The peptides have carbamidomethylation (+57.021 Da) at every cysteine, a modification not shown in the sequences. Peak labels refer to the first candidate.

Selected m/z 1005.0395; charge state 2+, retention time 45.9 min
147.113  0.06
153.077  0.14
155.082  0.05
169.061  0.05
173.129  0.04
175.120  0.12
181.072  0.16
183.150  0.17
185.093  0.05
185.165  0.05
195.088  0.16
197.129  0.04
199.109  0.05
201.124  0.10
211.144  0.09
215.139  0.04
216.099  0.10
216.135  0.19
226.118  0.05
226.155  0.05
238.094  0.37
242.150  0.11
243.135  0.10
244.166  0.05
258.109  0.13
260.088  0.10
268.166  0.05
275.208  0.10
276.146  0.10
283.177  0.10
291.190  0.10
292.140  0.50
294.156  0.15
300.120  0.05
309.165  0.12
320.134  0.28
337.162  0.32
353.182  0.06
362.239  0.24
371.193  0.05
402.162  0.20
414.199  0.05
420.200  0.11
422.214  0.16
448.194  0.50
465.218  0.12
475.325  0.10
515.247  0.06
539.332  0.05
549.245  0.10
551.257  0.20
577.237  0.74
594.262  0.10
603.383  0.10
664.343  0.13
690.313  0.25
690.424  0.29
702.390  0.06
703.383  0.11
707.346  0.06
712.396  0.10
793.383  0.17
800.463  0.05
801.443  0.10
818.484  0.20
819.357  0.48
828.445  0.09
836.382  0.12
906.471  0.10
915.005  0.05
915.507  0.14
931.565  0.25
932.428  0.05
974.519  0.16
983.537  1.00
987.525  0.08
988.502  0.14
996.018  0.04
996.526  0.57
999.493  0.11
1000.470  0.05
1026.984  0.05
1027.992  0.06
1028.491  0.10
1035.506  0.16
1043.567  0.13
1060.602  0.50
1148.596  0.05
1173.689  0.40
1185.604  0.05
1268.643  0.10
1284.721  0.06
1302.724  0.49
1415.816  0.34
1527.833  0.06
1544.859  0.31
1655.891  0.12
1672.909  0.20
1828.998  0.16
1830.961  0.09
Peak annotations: {"y1": 147.113, "y2": 275.208, "y3": 362.239, "y4": 475.325, "y5": 603.383, "y6": 690.424, "y7": 818.484, "y8": 931.565, "y9": 1060.602, "y10": 1173.689, "y11": 1302.724, "y12": 1415.816, "y13": 1544.859, "y14": 1672.909, "y16": 1828.998, "y16++": 915.005, "b1": 181.072, "b2": 238.094, "b3": 337.162, "b4": 465.218, "b5": 594.262, "b6": 707.346, "b7": 836.382, "y7-H2O": 800.463, "y7-NH3": 801.443, "y9-NH3": 1043.567, "y11-H2O": 1284.721, "y13-NH3": 1527.833, "y14-NH3": 1655.891, "y14-NH3++": 828.445, "b4-NH3": 448.194, "b5-NH3": 577.237, "b6-NH3": 690.313, "b7-NH3": 819.357, "a1": 153.077, "a3": 309.165, "prec-H2O++": 996.018, "prec-NH3++": 996.526, "internal LS-CO": 173.129, "internal LS": 201.124, "internal EL-CO": 215.139, "internal QS": 216.099, "internal SK": 216.135, "internal LQ": 242.150, "internal EL": 243.135, "internal QE": 258.109, "internal QEL-H2O": 353.182, "internal QEL": 371.193, "internal GVQE": 414.199}
Peptide call: (carb)-HGVQELEIELQSQLSKK [90%]
PTMs: carbamylation on the N-terminus; Calculated mass: 2008.0589 Da; Bond coverage: 16 of 16; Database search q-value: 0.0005; Order not shown by the fragments: none

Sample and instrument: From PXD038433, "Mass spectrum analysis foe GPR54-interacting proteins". The sample is from Mus musculus. Recorded for this sample: strain: RAW264.7; material: macrophage cell line whole-cell lysate; time: 20 minutes; extract: anti-Gpr54 immunoprecipitation, on-bead tryptic digest. The digesting enzyme was trypsin. Fragmentation by HCD; spectra measured on Q Exactive.